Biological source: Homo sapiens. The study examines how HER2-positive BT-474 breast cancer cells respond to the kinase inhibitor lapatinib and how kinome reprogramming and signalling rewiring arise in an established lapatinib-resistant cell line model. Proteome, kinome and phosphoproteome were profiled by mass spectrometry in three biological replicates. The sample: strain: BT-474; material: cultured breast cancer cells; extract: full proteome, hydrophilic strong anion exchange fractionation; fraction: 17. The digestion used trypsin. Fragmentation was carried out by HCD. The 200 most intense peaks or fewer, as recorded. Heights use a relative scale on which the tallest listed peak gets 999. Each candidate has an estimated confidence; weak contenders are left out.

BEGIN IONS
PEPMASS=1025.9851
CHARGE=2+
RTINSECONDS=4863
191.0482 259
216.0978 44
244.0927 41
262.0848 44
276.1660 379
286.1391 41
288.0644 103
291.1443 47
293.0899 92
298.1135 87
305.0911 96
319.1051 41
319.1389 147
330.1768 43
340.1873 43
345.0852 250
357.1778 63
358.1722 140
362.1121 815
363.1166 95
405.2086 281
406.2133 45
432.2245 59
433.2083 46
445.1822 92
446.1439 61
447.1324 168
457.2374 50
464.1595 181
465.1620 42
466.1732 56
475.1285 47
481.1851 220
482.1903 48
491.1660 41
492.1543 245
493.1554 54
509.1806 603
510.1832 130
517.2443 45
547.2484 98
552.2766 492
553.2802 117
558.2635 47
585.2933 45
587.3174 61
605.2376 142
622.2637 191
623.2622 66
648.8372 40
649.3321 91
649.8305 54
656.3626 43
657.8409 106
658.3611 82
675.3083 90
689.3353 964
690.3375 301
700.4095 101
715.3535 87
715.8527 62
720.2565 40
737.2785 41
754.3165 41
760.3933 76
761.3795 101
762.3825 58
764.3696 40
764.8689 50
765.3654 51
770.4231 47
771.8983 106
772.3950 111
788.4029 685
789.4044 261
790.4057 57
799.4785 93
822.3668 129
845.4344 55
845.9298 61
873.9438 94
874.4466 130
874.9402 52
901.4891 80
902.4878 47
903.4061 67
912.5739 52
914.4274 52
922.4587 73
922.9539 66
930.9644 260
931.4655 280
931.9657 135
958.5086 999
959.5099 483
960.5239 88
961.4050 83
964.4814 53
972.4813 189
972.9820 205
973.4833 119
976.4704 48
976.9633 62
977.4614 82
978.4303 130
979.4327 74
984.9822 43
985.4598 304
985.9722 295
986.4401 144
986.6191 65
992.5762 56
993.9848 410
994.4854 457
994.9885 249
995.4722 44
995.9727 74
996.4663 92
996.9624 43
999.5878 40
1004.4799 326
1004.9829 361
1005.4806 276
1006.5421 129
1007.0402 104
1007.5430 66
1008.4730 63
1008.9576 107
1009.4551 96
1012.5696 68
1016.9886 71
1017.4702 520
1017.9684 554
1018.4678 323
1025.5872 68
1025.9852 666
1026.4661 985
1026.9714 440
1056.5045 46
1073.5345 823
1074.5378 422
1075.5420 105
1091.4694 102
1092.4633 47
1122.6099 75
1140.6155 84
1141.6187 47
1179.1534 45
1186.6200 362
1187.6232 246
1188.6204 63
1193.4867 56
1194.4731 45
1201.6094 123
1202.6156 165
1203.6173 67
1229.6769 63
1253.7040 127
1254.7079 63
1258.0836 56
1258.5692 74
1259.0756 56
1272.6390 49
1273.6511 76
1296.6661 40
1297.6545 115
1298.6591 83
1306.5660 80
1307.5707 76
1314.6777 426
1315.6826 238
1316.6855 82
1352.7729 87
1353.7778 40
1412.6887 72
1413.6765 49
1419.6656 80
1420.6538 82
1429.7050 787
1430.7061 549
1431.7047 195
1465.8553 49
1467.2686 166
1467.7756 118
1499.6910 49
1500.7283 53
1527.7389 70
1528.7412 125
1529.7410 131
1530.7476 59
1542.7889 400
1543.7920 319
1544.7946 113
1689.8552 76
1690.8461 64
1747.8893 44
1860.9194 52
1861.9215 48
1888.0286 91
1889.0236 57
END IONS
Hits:
1. (carb)-M(ox)NGFIDQIDGIVHFETR 0.99
Modifications: carbamylation on the N-terminus and oxidation on M1; Elemental formula: C89H135N25O29S; Calculated monoisotopic mass: 2049.9578 Da; Precursor mass error: -1.1 ppm; Explained intensity: 66%; From protein: COP9 signalosome complex subunit 4 (COPS4, Q9BT78); Protein's organism: Homo sapiens
Marked peaks:
191.0482 → b1
216.0978 → int. DQ-28
244.0927 → int. DQ
276.1660 → y2
286.1391 → int. IDG
288.0644 → b2-17
298.1135 → b3-64
305.0911 → b2
319.1389 → int. NGF
345.0852 → b3-17
357.1778 → int. IDQ
362.1121 → b3
363.1166 → b3 13C
405.2086 → y3
406.2133 → y3 13C
432.2245 → int. NGFI
433.2083 → int. GFID
445.1822 → b4-64
481.1851 → a4
482.1903 → a4 13C
491.1660 → b4-18
492.1543 → b4-17
493.1554 → b4-17 13C
509.1806 → b4
510.1832 → b4 13C
552.2766 → y4
553.2802 → y4 13C
558.2635 → b5-64
605.2376 → b5-17
622.2637 → b5
623.2622 → b5 13C
648.8372 → y11-18^2
649.3321 → y11-17^2
649.8305 → y11-17^2 13C
657.8409 → y11^2
689.3353 → y5
690.3375 → y5 13C
715.3535 → y12^2
715.8527 → y12^2 13C
771.8983 → y13^2
772.3950 → y13^2 13C
788.4029 → y6
789.4044 → y6 13C
790.4057 → y6 13C2
845.4344 → y14^2
845.9298 → y14^2 13C
873.9438 → y15^2
874.4466 → y15^2 13C
901.4891 → y7
902.4878 → y7 13C
922.4587 → y16-17^2
922.9539 → y16-17^2 13C
930.9644 → y16^2
931.4655 → y16^2 13C
931.9657 → y16^2 13C2
958.5086 → y8
959.5099 → y8 13C
961.4050 → b8-17
978.4303 → b8
979.4327 → b8 13C
993.9848 → precursor-64^2
994.4854 → precursor-64^2 13C
994.9885 → precursor-64^2 13C2
1016.9886 → precursor-18^2
1017.4702 → precursor-17^2
1017.9684 → precursor-17^2 13C
1018.4678 → precursor-17^2 13C2
1025.9852 → precursor^2
1056.5045 → y9-17
1073.5345 → y9
1074.5378 → y9 13C
1075.5420 → y9 13C2
1186.6200 → y10
1187.6232 → y10 13C
1188.6204 → y10 13C2
1296.6661 → y11-18
1297.6545 → y11-17
1298.6591 → y11-17 13C
1314.6777 → y11
1315.6826 → y11 13C
1316.6855 → y11 13C2
1412.6887 → y12-17
1429.7050 → y12
1430.7061 → y12 13C
1431.7047 → y12 13C2
1499.6910 → b13
1542.7889 → y13
1543.7920 → y13 13C
1544.7946 → y13 13C2
1689.8552 → y14
1690.8461 → y14 13C
1860.9194 → y16
1861.9215 → y16 13C